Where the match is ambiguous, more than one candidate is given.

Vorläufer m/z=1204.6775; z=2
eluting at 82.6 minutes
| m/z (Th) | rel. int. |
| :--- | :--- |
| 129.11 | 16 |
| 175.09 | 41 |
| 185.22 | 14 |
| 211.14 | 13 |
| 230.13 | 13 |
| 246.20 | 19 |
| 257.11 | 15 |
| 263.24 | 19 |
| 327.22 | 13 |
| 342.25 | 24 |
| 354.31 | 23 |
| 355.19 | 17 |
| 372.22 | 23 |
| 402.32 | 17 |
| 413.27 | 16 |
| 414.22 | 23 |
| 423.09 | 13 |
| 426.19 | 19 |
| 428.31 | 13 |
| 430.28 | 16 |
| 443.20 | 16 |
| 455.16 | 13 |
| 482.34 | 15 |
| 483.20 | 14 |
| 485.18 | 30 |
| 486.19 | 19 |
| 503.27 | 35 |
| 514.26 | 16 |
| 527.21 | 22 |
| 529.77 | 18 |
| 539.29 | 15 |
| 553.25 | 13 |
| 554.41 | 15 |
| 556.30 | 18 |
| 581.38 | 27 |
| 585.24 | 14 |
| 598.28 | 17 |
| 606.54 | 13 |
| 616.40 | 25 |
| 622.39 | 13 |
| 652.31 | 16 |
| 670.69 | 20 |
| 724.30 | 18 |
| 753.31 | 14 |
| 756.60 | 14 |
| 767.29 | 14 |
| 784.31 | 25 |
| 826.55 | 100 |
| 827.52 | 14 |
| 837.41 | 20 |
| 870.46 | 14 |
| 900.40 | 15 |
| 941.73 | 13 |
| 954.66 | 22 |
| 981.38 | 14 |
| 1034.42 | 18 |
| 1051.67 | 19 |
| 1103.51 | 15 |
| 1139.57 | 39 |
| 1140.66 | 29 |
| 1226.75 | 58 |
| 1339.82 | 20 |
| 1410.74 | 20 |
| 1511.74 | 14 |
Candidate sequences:
  LLDNAAADLTAISGQKPLITK[+27.9949]AR (confidence 90%)
Monoisotopic mass: 2407.3435 Da
Explained intensity: 51%
Bond coverage: 17 of 22
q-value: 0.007
Measured neutral mass: 2407.340 Da
Order not fixed by the main ion series: L1-D3, N4-A5, G14-Q15, P17-L18
Peaks accounted for:
| m/z | ion |
|---|---|
| 175.09 | y1 |
| 246.20 | y2 |
| 342.25 | b3 |
| 402.32 | y3 |
| 428.31 | a4 |
| 503.27 | y4 |
| 527.21 | b5 |
| 581.38 | b6-17 |
| 598.28 | b6 |
| 616.40 | y5 |
| 652.31 | b7-17 |
| 670.69 | y12^2 |
| 756.60 | y14^2 |
| 767.29 | b8-17 |
| 784.31 | b8 |
| 826.55 | y7 |
| 827.52 | y7 iso1 |
| 870.46 | y16^2 |
| 941.73 | y18^2 |
| 954.66 | y8 |
| 1139.57 | y10 |
| 1140.66 | y10 iso1 |
| 1226.75 | y11 |
| 1339.82 | y12 |
| 1410.74 | y13 |

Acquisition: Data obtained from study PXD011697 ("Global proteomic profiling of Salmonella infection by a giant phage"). The material is from Salmonella phage SPN3US. Sample conditions: material: cells; medium: M9CA medium with glucose. Digestion was done with trypsin. Note that the instrument was Orbitrap Fusion Lumos. Fragment tolerance: 0.5 m/z.